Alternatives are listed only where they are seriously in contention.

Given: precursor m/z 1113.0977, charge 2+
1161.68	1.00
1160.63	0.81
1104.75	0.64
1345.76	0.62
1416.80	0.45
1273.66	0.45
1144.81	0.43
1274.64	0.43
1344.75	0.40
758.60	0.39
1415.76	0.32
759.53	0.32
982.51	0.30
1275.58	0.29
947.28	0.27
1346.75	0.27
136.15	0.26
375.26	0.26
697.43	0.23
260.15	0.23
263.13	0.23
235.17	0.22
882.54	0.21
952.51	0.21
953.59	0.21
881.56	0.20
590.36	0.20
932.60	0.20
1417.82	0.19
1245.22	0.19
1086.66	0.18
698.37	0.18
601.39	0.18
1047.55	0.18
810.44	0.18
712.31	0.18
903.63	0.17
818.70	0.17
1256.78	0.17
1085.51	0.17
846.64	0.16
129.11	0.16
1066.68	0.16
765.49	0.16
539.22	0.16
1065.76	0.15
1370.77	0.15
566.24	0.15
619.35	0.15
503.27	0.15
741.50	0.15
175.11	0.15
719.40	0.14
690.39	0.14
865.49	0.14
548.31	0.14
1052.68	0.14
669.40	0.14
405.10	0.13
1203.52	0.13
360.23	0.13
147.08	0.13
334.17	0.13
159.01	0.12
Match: YVASYLLAALGGNSSPSAKDIK
Certainty: firm
Modified residues: none | Molecular formula: C100H161N25O32 | Intensity explained: 47% | Neutral mass: 2224.181 Da
Ions assigned: [(1161.68, "b12-18"), (1160.63, "y12"), (1273.66, "y13"), (1274.64, "y13 isotope"), (1344.75, "y14"), (758.60, "y7"), (1415.76, "y15"), (982.51, "y20^2+"), (375.26, "y3"), (697.43, "b6"), (260.15, "y2"), (263.13, "b2"), (235.17, "a2"), (952.51, "b9"), (881.56, "b8"), (932.60, "y9"), (1047.55, "b10-18"), (810.44, "b7"), (129.11, "y1-18"), (1065.76, "b10"), (566.24, "b5-18"), (503.27, "y4"), (741.50, "y7-17"), (669.40, "a6"), (147.08, "y1"), (334.17, "b3")]

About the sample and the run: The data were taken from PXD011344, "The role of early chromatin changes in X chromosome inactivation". This sample is of Mus musculus origin. Conditions of this sample: strain: TX1072 female embryonic stem cell line or derived clone; material: embryonic stem cell nuclear extract; extract: anti-FLAG immunoprecipitation, on-bead digest. Digestion enzyme: trypsin. Instrument: Orbitrap Fusion, HCD. Fragment m/z values are accurate only to about 0.5.